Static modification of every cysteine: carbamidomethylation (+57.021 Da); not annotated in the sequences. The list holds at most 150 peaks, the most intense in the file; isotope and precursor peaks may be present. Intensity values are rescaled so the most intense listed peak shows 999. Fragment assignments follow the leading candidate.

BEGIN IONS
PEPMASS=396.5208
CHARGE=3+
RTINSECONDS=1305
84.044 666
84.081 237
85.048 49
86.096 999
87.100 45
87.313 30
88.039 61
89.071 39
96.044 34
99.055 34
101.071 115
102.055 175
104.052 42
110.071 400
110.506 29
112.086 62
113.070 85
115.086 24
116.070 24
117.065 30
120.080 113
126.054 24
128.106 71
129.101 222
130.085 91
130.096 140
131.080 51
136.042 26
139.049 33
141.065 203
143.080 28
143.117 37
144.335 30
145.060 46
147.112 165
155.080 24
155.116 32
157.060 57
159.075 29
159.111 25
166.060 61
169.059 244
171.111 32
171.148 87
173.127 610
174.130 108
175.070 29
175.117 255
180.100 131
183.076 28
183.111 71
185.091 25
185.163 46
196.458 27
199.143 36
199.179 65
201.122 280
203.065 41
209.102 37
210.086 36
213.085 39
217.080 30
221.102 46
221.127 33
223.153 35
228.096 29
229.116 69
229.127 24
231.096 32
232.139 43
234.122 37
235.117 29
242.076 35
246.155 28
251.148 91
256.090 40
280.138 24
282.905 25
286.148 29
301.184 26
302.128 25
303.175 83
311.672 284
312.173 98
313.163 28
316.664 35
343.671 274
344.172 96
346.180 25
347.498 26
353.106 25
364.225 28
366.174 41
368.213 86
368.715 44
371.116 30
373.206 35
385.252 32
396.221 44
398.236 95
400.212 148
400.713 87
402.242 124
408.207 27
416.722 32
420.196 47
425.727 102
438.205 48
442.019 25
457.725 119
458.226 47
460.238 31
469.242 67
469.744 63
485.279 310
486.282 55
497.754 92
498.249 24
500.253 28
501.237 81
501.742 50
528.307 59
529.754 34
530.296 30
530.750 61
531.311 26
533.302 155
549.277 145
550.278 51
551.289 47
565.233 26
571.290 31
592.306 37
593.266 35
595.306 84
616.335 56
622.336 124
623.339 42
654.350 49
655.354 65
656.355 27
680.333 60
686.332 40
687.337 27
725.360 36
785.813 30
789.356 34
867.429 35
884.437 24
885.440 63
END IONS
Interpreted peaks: 175.117 = y1 +R | 303.175 = y2 +Q | 402.242 = y3 +V | 549.277 = y4 +M[+15.9949] | 686.332 = y5 +H | 343.671 = y5++ | 400.212 = y6++ +L | 457.725 = y7++ +D | 501.237 = y8++ +S | 529.754 = y9++ +G | 286.148 = y2-NH3 | 485.279 = y4-CH4SO | 622.336 = y5-CH4SO | 311.672 = y5-CH4SO++ | 368.213 = y6-CH4SO++ | 425.727 = y7-CH4SO++ | 469.242 = y8-CH4SO++ | 497.754 = y9-CH4SO++ | 169.059 = b2-H2O | 256.090 = b3-H2O | 371.116 = b4-H2O | 102.055 = a1 | 159.075 = a2 | 366.174 = internal-DLH | 84.044 = immonium E-H2O | 86.096 = immonium L/I | 88.039 = immonium D | 101.071 = immonium Q | 104.052 = immonium M | 110.071 = immonium H | 112.086 = immonium R-NH3 | 85.048 = immonium E-H2O isotope | 87.100 = immonium L/I isotope | 312.173 = y5-CH4SO++ isotope | 344.172 = y5++ isotope | 368.715 = y6-CH4SO++ isotope | 400.713 = y6++ isotope | 458.226 = y7++ isotope | 469.744 = y8-CH4SO++ isotope | 486.282 = y4-CH4SO isotope | 501.742 = y8++ isotope | 550.278 = y4 isotope | 623.339 = y5-CH4SO isotope | 687.337 = y5 isotope
Proposed peptide: EGSDLHM[+15.9949]VQR
Confidence: 0.99
Chemical formula: C47H78N16O18S; Monoisotopic mass: 1186.5401 Da; Mass error: +0.4 ppm; Intensity explained: 50%; Bond coverage: 9 of 9; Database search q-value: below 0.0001; Protein: DnaJ homolog subfamily A member 2 (DNAJA2, A0A671VM37); Location: 281-290

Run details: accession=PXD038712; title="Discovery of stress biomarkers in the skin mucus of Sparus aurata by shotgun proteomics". Sample organism: Sparus aurata. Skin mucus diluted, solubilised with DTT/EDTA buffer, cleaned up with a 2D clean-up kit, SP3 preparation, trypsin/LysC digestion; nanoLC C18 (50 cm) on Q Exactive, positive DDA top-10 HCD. Conditions of this sample: material: skin mucus; treatment: hypoxia. The protease used was trypsin. Analysis was carried out on Q Exactive.